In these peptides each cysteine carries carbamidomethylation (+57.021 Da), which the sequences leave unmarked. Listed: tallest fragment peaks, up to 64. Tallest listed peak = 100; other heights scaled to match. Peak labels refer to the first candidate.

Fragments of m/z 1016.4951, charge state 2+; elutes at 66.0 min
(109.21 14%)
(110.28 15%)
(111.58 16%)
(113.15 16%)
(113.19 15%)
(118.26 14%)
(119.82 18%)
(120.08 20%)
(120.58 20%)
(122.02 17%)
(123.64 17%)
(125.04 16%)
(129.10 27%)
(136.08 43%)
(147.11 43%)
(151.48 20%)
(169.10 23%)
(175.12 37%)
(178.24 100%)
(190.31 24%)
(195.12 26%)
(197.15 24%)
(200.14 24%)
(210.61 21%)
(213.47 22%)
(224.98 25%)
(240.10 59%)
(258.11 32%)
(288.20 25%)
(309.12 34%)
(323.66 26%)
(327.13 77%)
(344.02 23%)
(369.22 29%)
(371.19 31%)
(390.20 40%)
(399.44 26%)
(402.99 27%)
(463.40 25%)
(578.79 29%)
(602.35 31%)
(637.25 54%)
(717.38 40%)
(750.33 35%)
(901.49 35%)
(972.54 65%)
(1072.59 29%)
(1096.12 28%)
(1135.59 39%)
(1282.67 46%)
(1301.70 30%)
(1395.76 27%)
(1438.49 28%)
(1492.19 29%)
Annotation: 147.11: y1 +K, 390.20: y3 +NE, 602.35: y5 +IV, 717.38: y6 +D, 901.49: y8 +AL, 972.54: y9 +A, 1135.59: y10 +Y, 1282.67: y11 +F, 1395.76: y12 +I, 258.11: b2 +(+42.01)-NT, 637.25: b5 +SYE, 750.33: b6 +I, 129.10: y1-H2O, 240.10: b2-H2O, 327.13: b3-H2O, 371.19: internal-AALD, 120.08: immonium F, 136.08: immonium Y
Shortlist:
* (+42.01)-NTSYEIFYAALDIVNEK (85%)
Chemical formula: C93H138N20O31; Cleavages seen: 10 of 16; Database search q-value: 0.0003; Residues the ladder does not order: N1-T2, S3-E5, A10-L11, I13-V14, N15-E16

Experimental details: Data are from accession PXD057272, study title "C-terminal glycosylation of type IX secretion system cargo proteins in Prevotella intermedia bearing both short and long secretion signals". Sampled organism(s): Prevotella intermedia ATCC 25611 = DSM 20706. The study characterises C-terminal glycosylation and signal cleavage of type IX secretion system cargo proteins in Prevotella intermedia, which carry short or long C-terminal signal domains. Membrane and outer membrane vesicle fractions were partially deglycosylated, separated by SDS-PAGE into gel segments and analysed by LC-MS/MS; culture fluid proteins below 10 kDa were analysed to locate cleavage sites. The digesting enzyme was trypsin. Mass spectrometer: Orbitrap Fusion Lumos.